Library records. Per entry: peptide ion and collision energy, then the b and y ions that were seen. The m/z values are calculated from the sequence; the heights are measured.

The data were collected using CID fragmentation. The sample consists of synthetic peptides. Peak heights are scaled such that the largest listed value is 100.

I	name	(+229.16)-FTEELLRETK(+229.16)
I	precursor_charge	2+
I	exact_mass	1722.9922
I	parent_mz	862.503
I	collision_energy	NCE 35
mz  abundance %  assignment
376.2757  62  y_1
377.2386  55  b_1
477.3234  90  y_2
478.2863  45  b_2
494.8213  28  y_6^2
559.3425  90  y_7^2
606.3660  76  y_3
607.3289  93  b_3
624.3453  21  b_8^2
674.3877  38  y_9^2
736.3715  100  b_4
762.4671  62  y_4
849.4556  41  b_5
875.5512  31  y_5
962.5396  48  b_6
988.6353  86  y_6
1117.6779  79  y_7
1118.6407  79  b_7
1246.7205  31  y_8
1247.6833  79  b_8
1347.7681  76  y_9
1348.7310  79  b_9

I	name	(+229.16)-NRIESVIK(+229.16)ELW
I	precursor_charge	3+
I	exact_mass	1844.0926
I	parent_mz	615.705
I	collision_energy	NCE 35
mz  abundance %  assignment
205.0972  12  y_1
250.6608  12  b_2^2
307.2028  4  b_3^2
318.1812  8  y_2
344.2131  4  b_1
371.7241  48  b_4^2
415.2401  24  b_5^2
447.2238  8  y_3
459.2865  8  y_5^2
464.7743  24  b_6^2
500.3142  100  b_2
508.8207  4  y_6^2
521.3163  28  b_7^2
552.3367  8  y_7^2
699.9453  40  b_8^2
742.4409  40  b_4
751.4506  16  y_10^2
764.4666  44  b_9^2
804.4817  28  y_4
821.0086  24  b_10^2
829.4730  8  b_5
917.5658  24  y_5
928.5413  8  b_6
1016.6342  8  y_6
1041.6254  8  b_7
1103.6663  16  y_7

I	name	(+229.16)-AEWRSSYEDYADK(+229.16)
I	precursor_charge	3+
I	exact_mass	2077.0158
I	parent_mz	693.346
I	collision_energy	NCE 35
mz  abundance %  assignment
301.2073  4  b_1
376.2757  30  y_1
386.7188  3  b_4^2
430.2499  13  b_2
473.7508  6  b_6^2
485.2400  1  y_6^2
491.3027  7  y_2
555.2825  2  b_7^2
562.3398  8  y_3
566.7716  2  y_7^2
616.3292  2  b_3
619.8038  18  b_8^2
677.3173  100  b_9^2
725.4031  39  y_4
731.8542  2  y_10^2
758.8489  7  b_10^2
794.3675  7  b_11^2
824.8939  17  y_11^2
840.4301  5  y_5
851.8810  52  b_12^2
889.4152  2  y_12^2
946.4944  2  b_6
969.4727  2  y_6
1306.6001  1  y_9
1353.6273  1  b_9

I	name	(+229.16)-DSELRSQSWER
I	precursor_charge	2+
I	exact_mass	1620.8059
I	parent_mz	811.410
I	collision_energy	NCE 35
mz  abundance %  assignment
345.1971  6  b_1
432.2292  2  b_2
490.2408  1  y_3
531.2780  13  y_8^2
561.2718  8  b_3
577.2729  2  y_4
639.3153  100  y_10^2
659.8331  3  b_9^2
674.3558  2  b_4
705.3315  2  y_5
724.3544  16  b_10^2
792.3635  8  y_6
830.4570  2  b_5
1045.5476  2  b_7
1061.5487  5  y_8
1277.6233  3  y_10
1318.6589  1  b_9
1447.7015  11  b_10

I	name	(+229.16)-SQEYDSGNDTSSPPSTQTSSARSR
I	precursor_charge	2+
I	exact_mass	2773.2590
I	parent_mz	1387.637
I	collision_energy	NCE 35
mz  abundance %  assignment
418.2521  2  y_3
445.2608  2  b_2
574.3034  10  b_3
724.8580  1  y_14^2
737.3668  5  b_4
775.3819  10  y_15^2
832.8953  1  y_16^2
852.3937  75  b_5
918.4276  1  y_18^2
939.4257  2  b_6
961.9435  13  y_19^2
993.5072  3  y_9
996.4471  2  b_7
1110.4901  4  b_8
1165.5100  5  y_22^2
1177.5920  2  y_11
1225.5171  100  b_9
1257.0649  6  b_22^2
1274.6448  17  y_12
1300.5809  16  b_23^2
1326.5647  4  b_10
1361.6768  10  y_13
1413.5968  4  b_11
1448.7089  2  y_14
1500.6288  9  b_12
1549.7565  100  y_15
1597.6815  1  b_13
1664.7834  8  y_16
1922.8799  70  y_19

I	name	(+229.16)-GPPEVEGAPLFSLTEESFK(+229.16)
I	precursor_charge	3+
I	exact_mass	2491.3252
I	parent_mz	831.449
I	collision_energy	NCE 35
mz  abundance %  assignment
287.1917  2  b_1
376.2757  45  y_1
523.3442  60  y_2
541.8002  3  y_7^2
585.3162  2  y_8^2
610.3398  45  b_4
658.8504  2  y_9^2
709.4082  10  b_5
739.4188  33  y_4
763.9188  23  y_11^2
799.4374  2  y_12^2
838.4508  9  b_6
868.4614  57  y_5
895.4723  5  b_7
966.5094  100  b_8
969.5090  31  y_6
1006.5249  1  y_16^2
1082.5931  4  y_7
1169.6251  7  y_8
1176.6462  10  b_10
1323.7146  14  b_11
1410.7467  3  b_12
1523.8307  5  b_13
1526.8303  2  y_11
1624.8784  2  b_14

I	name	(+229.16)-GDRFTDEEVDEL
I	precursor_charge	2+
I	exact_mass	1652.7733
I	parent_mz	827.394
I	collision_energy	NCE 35
mz  abundance %  assignment
402.2186  6  b_2
461.2350  24  b_6^2
525.7563  6  b_7^2
558.3197  2  b_3
590.2776  15  b_8^2
604.2825  1  y_5
626.7882  1  y_10^2
639.8118  64  b_9^2
697.3253  100  b_10^2
733.3250  2  y_6
761.8466  32  b_11^2
806.4358  2  b_5
921.4628  11  b_6
1050.5054  1  b_7
1179.5480  4  b_8
1252.5692  5  y_10
1278.6163  2  b_9
1393.6433  1  b_10

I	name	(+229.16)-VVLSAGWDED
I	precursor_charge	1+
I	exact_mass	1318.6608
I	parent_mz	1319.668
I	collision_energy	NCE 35
mz  abundance %  assignment
428.3070  24  b_2
541.3911  40  b_3
628.4232  34  b_4
692.2522  1  y_6
699.4603  25  b_5
756.4817  42  b_6
779.2842  3  y_7
892.3683  3  y_8
942.5610  21  b_7
991.4367  4  y_9
1057.5880  100  b_8
1186.6306  52  b_9

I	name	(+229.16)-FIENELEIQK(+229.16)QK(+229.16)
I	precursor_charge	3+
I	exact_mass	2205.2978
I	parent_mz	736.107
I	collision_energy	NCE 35
mz  abundance %  assignment
376.2757  27  y_1
377.2386  27  b_1
431.2997  24  y_3^2
490.3227  14  b_2
495.3290  16  y_4^2
504.3343  30  y_2
551.8711  81  y_5^2
619.3653  27  b_3
672.9344  51  y_7^2
794.4772  59  y_9^2
851.9926  32  b_10^2
858.9985  32  y_10^2
861.5922  27  y_3
862.4508  46  b_5
916.0219  100  b_11^2
975.5349  24  b_6
989.6508  62  y_4
1102.7349  11  y_5
1104.5775  41  b_7
1217.6615  16  b_8
1231.7775  5  y_6
1345.7201  11  b_9

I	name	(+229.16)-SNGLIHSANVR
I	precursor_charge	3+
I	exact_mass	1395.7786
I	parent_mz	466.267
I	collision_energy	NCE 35
mz  abundance %  assignment
175.1190  9  y_1
230.1373  5  y_4^2
274.1874  3  y_2
317.2022  5  b_1
342.1828  96  y_6^2
388.2303  12  y_3
398.7249  16  y_7^2
426.2505  61  b_6^2
431.2452  12  b_2
455.2669  32  y_8^2
459.2674  78  y_4
483.7776  7  y_9^2
488.2666  21  b_3
505.2850  8  b_8^2
540.7991  9  y_10^2
546.2994  100  y_5
562.3065  15  b_9^2
601.3507  65  b_4
611.8407  22  b_10^2
683.3583  47  y_6
714.4348  90  b_5
796.4424  6  y_7

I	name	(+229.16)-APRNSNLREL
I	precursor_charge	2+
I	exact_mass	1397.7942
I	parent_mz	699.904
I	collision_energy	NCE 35
mz  abundance %  assignment
301.2073  13  b_1
417.2456  2  y_3
435.2432  2  b_6^2
491.7852  2  b_7^2
530.3297  4  y_4
549.8044  24  y_9^2
554.3612  7  b_3
569.8358  40  b_8^2
634.3571  100  b_9^2
644.3726  33  y_5
668.4041  16  b_4
731.4046  7  y_6
845.4476  9  y_7
869.4791  4  b_6
982.5632  4  b_7
1098.6014  4  y_9

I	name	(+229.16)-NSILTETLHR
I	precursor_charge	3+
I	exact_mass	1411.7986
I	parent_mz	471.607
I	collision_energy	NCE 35
mz  abundance %  assignment
156.5926  3  y_2^2
175.1190  21  y_1
213.1346  6  y_3^2
263.6584  10  y_4^2
312.1779  36  y_2
328.1797  13  y_5^2
344.2131  4  b_1
378.7036  65  y_6^2
425.2619  36  y_3
431.2452  30  b_2
435.2456  84  y_7^2
491.7876  4  y_8^2
526.3096  64  y_4
535.3036  6  y_9^2
544.3292  100  b_3
619.8508  33  b_9^2
655.3522  43  y_5
657.4133  73  b_4
756.3999  55  y_6
758.4610  15  b_5
869.4839  14  y_7
887.5035  7  b_6
988.5513  2  b_7
1101.6353  3  b_8